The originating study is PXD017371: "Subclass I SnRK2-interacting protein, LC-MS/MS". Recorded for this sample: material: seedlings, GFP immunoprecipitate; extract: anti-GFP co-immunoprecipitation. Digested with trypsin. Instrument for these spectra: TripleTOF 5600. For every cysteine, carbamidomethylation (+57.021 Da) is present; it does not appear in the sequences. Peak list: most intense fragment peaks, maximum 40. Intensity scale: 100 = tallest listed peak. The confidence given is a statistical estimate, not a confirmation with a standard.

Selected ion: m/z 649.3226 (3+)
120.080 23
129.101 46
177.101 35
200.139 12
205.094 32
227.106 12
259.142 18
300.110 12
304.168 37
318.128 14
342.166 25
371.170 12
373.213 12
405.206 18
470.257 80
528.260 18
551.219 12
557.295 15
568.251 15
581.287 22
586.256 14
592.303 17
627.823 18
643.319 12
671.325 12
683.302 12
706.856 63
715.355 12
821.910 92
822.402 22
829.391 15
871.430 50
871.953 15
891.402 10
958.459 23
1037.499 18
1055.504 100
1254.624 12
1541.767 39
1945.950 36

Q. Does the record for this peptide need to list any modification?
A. No, none.

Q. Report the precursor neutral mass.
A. 1944.946 Da, the result of (m/z minus 1.00728) times 3.

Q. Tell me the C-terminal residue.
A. The residue is lysine (K).

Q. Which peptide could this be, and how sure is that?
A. GFVTESAAKPEGTNSPPEK
Assignment confidence: 99%

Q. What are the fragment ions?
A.
ion	m/z
imm F	120.080
a2	177.101
internal AK	200.139
b2	205.094
b3	304.168
internal TES	318.128
y3	373.213
b4	405.206
y4	470.257
y10++	528.260
y5	557.295
y11++	592.303
y12++	627.823
prec-H2O+++	643.319
y6	671.325
y14++	706.856
y16++	821.910
y8	829.391
y17++	871.430
y9	958.459
y10-H2O	1037.499
y10	1055.504
y12	1254.624
y15	1541.767
prec	1945.950

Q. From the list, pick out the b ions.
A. b2, b3 and b4.

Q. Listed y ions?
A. y3, y4, y5, y6, y8, y9, y10, y11, y12, y14, y15, y16 and y17.